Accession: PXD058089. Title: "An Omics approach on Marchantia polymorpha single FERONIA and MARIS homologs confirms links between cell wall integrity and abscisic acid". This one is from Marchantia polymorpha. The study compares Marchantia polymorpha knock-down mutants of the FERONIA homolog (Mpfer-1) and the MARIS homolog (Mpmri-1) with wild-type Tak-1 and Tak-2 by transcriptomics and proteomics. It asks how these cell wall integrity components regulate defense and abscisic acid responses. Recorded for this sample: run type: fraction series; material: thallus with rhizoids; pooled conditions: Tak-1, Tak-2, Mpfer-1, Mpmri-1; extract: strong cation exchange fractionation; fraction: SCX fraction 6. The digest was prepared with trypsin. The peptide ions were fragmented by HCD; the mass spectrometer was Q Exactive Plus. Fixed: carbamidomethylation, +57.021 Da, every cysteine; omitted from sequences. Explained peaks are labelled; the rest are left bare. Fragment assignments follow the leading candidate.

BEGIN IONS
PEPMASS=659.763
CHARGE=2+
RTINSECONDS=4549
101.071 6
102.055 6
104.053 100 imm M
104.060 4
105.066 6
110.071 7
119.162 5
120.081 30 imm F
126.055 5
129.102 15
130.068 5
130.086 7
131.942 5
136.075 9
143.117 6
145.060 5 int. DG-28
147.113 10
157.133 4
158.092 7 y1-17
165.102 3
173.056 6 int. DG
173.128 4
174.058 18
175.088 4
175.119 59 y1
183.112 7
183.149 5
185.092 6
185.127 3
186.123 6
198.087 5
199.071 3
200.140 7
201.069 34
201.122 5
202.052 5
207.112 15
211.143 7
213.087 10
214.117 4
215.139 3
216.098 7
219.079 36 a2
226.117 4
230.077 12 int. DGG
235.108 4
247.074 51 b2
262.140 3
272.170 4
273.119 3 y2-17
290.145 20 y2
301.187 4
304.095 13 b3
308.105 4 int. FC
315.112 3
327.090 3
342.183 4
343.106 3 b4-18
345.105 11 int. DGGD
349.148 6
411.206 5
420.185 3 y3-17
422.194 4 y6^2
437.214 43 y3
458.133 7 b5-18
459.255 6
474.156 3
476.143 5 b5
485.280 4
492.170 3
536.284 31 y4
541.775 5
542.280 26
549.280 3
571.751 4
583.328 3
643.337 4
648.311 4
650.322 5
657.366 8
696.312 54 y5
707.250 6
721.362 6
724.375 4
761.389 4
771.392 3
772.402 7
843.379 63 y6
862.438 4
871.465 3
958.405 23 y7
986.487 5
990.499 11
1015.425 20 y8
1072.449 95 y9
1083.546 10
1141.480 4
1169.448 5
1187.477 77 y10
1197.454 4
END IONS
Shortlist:
1. MDGGDFCVFDR, very high, 99%
Formula: C55H79N15O19S2; Theoretical neutral mass: 1317.5118 Da; Matched intensity: 63%; Backbone bonds with an ion: 10 of 10; Precursor neutral mass: 1317.511 Da; Stretches of unproven order: none